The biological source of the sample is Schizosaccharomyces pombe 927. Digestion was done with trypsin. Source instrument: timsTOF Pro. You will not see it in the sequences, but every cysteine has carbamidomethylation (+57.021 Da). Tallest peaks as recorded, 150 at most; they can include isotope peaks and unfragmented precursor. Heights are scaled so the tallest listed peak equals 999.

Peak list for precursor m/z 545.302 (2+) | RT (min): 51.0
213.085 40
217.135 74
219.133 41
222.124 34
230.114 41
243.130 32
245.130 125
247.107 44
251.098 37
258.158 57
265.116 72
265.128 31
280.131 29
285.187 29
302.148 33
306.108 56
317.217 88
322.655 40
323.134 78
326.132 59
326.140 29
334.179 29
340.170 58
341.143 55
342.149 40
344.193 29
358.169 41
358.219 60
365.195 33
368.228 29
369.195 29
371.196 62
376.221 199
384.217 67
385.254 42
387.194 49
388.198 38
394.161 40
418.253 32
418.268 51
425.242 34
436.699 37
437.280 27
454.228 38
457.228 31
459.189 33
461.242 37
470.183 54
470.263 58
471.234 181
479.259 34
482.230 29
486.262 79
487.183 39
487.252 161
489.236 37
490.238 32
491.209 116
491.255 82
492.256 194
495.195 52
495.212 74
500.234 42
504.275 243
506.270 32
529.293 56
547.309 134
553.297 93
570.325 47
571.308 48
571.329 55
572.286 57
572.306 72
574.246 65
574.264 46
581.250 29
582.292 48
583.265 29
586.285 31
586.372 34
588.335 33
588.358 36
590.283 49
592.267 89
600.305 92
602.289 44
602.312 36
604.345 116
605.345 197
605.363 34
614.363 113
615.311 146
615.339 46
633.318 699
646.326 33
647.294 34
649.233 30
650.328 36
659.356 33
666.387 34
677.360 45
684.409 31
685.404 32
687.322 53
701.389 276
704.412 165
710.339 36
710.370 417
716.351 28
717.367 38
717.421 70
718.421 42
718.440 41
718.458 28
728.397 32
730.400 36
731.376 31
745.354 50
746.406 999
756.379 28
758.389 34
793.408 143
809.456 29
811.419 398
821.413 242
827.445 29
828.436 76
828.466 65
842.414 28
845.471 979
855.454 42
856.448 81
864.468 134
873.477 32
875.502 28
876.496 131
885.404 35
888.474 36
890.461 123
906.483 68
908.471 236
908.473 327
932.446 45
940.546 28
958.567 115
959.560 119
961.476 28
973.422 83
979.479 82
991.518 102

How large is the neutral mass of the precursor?
First m/z − 1.00728, then × 2: 1088.589 Da.

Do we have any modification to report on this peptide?
No, there is none to report.

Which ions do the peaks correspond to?
| m/z | ion |
|---|---|
| 217.135 | a2 |
| 245.130 | b2 |
| 358.169 | internal QTQ |
| 365.195 | y6-NH3++ |
| 376.221 | y3 |
| 470.263 | internal VLEQ |
| 486.262 | y4-H2O |
| 487.252 | y4-NH3 |
| 504.275 | y4 |
| 615.311 | y5-H2O |
| 633.318 | y5 |
| 728.397 | y6-H2O |
| 746.406 | y6 |
| 827.445 | y7-H2O |
| 828.436 | y7-NH3 |
| 845.471 | y7 |
| 940.546 | y8-H2O |
| 958.567 | y8 |

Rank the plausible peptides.
MLVLEQTQK
Probability correct: 0.99
Also possible: none

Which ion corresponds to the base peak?
At m/z 746.406 the ion is y6, which denotes the last 6 residues (LEQTQK), charge 1+.

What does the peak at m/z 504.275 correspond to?
m/z: 504.275 | Ion: y4 | Description: the last 4 residues (QTQK), charge 1+